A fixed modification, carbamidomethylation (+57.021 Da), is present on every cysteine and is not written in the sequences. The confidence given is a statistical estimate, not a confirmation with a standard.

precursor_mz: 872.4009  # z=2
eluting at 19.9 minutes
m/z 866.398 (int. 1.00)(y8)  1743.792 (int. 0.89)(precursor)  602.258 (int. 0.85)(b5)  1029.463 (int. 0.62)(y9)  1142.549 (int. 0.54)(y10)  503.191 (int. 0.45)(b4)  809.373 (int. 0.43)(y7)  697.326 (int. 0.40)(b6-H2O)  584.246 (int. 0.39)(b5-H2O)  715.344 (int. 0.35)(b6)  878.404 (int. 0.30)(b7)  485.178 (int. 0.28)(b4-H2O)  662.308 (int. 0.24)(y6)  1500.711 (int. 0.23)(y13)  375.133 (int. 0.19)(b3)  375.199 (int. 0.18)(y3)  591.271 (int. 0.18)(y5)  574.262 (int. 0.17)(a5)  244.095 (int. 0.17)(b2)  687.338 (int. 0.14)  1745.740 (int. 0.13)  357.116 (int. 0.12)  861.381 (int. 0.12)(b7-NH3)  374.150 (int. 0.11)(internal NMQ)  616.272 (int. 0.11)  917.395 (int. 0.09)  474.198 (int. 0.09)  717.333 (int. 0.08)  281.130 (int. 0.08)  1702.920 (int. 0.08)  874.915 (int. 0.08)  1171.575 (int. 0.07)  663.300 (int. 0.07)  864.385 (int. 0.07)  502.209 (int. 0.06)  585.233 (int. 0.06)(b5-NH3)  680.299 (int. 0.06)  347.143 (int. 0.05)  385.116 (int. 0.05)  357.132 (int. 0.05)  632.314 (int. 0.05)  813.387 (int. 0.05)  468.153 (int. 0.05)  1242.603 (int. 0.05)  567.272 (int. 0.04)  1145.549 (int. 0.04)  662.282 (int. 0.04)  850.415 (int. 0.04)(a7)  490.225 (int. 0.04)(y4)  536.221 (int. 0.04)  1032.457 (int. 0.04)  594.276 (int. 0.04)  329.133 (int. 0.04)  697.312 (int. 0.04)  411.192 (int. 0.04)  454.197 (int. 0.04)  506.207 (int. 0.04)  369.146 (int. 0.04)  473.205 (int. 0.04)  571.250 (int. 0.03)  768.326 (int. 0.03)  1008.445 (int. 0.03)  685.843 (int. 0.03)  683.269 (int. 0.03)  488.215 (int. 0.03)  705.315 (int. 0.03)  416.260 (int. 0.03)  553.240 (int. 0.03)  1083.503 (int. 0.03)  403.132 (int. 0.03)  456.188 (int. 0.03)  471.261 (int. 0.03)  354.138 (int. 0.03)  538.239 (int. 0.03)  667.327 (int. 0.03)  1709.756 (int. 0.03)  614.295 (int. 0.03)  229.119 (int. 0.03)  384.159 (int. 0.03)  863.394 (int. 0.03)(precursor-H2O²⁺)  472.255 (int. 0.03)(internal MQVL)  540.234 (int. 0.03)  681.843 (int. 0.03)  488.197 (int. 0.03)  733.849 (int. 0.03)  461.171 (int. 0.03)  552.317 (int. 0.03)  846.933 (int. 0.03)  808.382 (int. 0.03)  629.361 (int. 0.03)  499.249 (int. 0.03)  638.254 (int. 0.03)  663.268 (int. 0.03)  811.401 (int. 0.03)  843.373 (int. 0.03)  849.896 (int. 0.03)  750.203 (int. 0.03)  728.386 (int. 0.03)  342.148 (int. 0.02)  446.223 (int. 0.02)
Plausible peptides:
1) ENMQVLYGFATDAER	0.99
PTMs: none
Precursor mass error: -3.5 ppm
Matched intensity: 71%
Bonds covered: 11 of 14
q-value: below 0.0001
Protein match: Holliday junction branch migration complex subunit RuvA (ruvA, B2UKW6)
Taxon: Akkermansia muciniphila
Stretches of unproven order: E1-N2, A13-R15

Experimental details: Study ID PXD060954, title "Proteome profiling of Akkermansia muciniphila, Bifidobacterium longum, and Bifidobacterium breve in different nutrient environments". The sample analysed here came from Akkermansia muciniphila ATCC BAA-835. Conditions of this sample: strain: ATCC BAA-835; treatment: monoculture; medium: BHI base medium; material: cell pellet; time: 24 h. The proteins were cleaved with trypsin. Instrument | timsTOF Pro.